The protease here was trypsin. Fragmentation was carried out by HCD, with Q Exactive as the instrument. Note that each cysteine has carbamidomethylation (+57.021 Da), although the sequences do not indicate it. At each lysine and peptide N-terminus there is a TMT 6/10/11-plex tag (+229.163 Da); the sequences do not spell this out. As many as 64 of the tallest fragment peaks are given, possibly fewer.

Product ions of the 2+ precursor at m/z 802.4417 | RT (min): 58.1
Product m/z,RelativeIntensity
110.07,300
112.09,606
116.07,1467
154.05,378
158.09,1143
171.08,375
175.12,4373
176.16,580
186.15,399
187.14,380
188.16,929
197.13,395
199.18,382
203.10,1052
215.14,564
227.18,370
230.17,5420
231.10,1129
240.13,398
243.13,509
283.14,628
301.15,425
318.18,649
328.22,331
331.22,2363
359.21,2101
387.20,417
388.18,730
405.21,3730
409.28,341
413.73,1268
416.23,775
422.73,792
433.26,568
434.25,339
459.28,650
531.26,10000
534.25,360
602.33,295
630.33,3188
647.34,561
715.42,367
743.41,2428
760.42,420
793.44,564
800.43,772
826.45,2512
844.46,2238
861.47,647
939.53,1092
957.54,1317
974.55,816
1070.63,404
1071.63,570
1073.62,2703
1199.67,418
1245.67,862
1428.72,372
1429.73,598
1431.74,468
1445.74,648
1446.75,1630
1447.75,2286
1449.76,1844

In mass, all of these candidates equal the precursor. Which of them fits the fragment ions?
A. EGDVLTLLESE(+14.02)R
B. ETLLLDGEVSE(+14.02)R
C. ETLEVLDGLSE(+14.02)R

Option A. Count the b and y ions that match: 19 for A, 7 for B and 7 for C.

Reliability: 0.90
What each peak is:
ion	m/z
imm R-NH3	112.09
y1-NH3+	158.09
y1+	175.12
int LT-CO	187.14
int LT-H2O	197.13
int LL-CO	199.18
int SE(+14.02)-CO	203.10
int LT	215.14
int LL	227.18
tag ion	230.17
int SE(+14.02)	231.10
int LE	243.13
y2-NH3+	301.15
y2+	318.18
int LTL	328.22
a1+	331.22
b1+	359.21
y3-H2O+	387.20
y3-NH3+	388.18
y3+	405.21
b2+	416.23
b3+	531.26
y4+	534.25
a4+	602.33
b4+	630.33
y5+	647.34
a5+	715.42
b5+	743.41
y6+	760.42
p-H2O++	793.44
b6-H2O+	826.45
b6+	844.46
y7+	861.47
b7-H2O+	939.53
b7+	957.54
y8+	974.55
b8+	1070.63
y9+	1073.62
b9+	1199.67
y11+	1245.67